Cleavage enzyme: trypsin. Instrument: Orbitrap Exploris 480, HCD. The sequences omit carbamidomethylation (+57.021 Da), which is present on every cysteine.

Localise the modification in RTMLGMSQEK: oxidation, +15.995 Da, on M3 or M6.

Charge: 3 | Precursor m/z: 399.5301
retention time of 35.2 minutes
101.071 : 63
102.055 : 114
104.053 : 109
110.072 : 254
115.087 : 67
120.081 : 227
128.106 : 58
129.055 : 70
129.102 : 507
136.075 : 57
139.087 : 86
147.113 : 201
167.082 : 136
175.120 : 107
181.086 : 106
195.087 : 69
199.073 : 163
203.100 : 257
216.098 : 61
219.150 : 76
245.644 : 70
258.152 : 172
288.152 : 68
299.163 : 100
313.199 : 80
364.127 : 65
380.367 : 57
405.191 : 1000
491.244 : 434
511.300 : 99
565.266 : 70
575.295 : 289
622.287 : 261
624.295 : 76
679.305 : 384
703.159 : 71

Putting the modification on M3 matches b3 at 405.191, b5 at 575.295 and y6 at 679.305; putting it on M6 does not. The position is M3, as in RTM[Oxidation]LGMSQEK.

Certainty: very strong, 99%
Peaks accounted for:
* 405.191 = b3
* 129.102 = y1-H2O
* 491.244 = y4
* 679.305 = y6
* 575.295 = b5
* 622.287 = y5
* 203.100 = b3 2+
* 147.113 = y1
* 258.152 = b2
* 102.055 = Imm-E
* 104.053 = Imm-M
* 511.300 = b5-CH4SO
* 288.152 = b5 2+
* 101.071 = Imm-Q
* 216.098 = int SQ